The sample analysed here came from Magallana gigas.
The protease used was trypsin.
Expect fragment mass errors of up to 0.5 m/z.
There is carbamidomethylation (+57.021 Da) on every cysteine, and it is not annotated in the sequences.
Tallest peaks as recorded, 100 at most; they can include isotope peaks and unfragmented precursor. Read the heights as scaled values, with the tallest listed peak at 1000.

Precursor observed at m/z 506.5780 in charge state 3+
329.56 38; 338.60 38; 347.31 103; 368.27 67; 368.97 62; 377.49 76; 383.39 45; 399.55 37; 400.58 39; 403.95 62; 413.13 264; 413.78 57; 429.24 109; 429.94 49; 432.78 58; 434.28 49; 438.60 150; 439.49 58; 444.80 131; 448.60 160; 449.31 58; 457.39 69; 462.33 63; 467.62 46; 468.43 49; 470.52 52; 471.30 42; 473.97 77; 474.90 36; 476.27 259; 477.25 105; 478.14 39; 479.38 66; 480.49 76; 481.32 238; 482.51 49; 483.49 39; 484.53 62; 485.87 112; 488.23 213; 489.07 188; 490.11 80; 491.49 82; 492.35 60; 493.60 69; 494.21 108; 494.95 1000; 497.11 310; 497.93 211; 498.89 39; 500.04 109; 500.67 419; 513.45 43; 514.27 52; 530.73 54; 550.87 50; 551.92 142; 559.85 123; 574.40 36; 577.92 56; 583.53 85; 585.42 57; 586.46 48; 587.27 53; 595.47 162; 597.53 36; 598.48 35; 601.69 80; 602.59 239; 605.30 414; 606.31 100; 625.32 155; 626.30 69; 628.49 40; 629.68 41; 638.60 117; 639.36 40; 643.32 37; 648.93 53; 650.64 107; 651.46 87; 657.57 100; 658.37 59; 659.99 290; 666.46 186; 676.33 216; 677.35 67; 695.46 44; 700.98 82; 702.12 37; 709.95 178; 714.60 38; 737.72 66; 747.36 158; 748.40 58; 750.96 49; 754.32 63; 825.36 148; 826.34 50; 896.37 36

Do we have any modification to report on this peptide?
No.

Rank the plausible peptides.
QAEADKQAAEETAR (firm, 99%)

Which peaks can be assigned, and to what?
347.31 y3+ | 438.60 y8++ | 476.27 y4+ | 477.25 y4+ isotope | 497.11 b5-H2O+ | 500.67 p-H2O+++ | 559.85 y10++ | 595.47 y11++ | 605.30 y5+ | 606.31 y5+ isotope | 625.32 b6-H2O+ | 643.32 b6+ | 659.99 y12++ | 676.33 y6+ | 677.35 y6+ isotope | 747.36 y7+ | 748.40 y7+ isotope

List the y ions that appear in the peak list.
y3, y4, y5, y6, y7, y8, y10, y11 and y12.

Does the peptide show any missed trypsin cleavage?
1 left uncut: after K6.